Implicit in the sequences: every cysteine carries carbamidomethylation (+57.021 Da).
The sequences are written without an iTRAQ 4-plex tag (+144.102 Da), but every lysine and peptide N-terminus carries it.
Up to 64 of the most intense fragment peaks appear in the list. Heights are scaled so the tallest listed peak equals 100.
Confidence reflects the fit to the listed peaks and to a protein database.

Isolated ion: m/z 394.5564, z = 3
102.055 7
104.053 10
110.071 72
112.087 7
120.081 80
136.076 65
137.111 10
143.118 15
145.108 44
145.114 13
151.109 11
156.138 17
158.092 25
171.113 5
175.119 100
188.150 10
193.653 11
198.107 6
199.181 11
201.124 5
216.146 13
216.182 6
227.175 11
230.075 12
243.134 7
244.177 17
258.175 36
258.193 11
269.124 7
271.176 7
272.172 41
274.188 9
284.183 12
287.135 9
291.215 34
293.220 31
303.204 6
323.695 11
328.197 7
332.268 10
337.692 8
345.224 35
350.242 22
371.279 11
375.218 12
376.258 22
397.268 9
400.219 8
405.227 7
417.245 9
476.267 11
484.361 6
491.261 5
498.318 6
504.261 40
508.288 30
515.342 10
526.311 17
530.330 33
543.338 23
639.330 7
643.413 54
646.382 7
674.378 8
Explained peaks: y1 +R at 175.119, y3 +GI at 345.224, y4 +Y at 508.288, y5 +M at 639.330, b1++ +R at 151.109, b3 +LE at 543.338, b3++ at 272.172, b4 +M at 674.378, b4++ at 337.692, y1-NH3 at 158.092, y2-NH3 at 271.176, y3-NH3 at 328.197, y4-NH3 at 491.261, b2-NH3 at 397.268, b3-NH3 at 526.311, a3 at 515.342, a4 at 646.382, immonium E at 102.055, immonium M at 104.053, immonium R-NH3 at 112.087, immonium Y at 136.076, whole tag at 145.108
Top candidate: RLEMYGIR
Estimated probability: 99%
Modified residues: only the fixed ones
Elemental formula: C49[13C]3H88N15[15N]O13S
Matched intensity: 40%
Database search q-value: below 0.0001
Protein: FERM, ARHGEF and pleckstrin domain-containing protein 1 (Farp1, F8VPU2)
Residues: 221-228
Taxon: Mus musculus
Precursor neutral mass: 1180.647 Da
Residues the ladder does not order: L2-E3, G6-I7

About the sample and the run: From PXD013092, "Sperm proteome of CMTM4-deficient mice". The sample was obtained from Mus musculus. Conditions of this sample: material: sperm; itraq mix: Cmtm4 knockout and wild type. Protease for the digest: trypsin. Instrument = Q Exactive.